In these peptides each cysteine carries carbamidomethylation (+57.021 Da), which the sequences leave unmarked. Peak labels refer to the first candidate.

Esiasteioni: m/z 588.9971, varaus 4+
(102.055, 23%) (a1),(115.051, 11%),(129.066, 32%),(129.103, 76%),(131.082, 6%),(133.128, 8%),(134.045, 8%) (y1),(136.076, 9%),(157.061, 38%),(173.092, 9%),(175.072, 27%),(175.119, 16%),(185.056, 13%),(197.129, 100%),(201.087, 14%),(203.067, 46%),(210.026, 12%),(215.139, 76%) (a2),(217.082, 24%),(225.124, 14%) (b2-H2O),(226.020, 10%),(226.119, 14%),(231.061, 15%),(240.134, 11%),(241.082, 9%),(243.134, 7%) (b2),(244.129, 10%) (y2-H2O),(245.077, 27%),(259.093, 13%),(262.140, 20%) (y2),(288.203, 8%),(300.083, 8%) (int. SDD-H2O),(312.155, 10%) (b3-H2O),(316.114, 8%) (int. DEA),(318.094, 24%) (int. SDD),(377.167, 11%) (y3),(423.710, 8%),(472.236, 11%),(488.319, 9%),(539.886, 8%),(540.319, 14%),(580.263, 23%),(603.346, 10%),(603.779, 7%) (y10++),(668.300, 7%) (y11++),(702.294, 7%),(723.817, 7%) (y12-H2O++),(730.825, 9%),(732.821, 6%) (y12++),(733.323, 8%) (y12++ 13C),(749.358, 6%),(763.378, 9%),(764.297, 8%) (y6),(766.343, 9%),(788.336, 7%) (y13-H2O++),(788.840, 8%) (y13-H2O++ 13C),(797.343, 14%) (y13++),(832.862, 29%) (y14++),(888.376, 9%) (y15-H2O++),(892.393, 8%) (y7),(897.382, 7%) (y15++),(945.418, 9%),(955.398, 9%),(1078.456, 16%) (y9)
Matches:
1. EISDDEAEEEKGEKEEEDKD, 0.99
Formula: C93H145N23O48
Explained intensity: 34%
Backbone bonds with an ion: 13 of 19
Observed mass: 2351.959 Da
Stretches of unproven order: E1-I2, S3-D5, G12-E13

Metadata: The sample under study is from Homo sapiens. Conditions of this sample: material: T lymphocyte nuclei; silac mix: resting vs IL-2 stimulated 5 min. Fragmentation: HCD.